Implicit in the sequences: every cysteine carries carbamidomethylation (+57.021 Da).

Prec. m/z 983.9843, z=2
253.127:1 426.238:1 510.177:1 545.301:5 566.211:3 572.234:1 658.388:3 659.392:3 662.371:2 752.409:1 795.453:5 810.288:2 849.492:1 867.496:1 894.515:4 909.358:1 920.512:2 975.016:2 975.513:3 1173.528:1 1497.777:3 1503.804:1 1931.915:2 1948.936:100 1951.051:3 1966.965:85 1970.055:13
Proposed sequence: QPEDGGQDVFVHIAAVER [0.90]
Chemical formula: C85H131N25O29
Precursor error: -0.2 ppm
Explained intensity: 45%
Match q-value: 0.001
Protein match: Cold shock protein (cspC, D9HP82)
Residues: 19-36
Measured neutral mass: 1965.954 Da
Peak labels: b(5)-NH3 at 510.177 | y(5) at 545.301 | b(6)-H2O at 566.211 | y(6) at 658.388 | y(7) at 795.453 | b(8)-NH3 at 810.288 | y(8) at 894.515 | b(9)-NH3 at 909.358 | y(14) at 1497.777 | prec at 1966.965

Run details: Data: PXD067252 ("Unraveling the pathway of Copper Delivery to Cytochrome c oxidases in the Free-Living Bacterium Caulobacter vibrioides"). The sample derives from Caulobacter vibrioides NA1000. Sample conditions: strain: NA1000; material: whole cells. Cleavage enzyme: trypsin. Acquisition instrument: timsTOF Pro.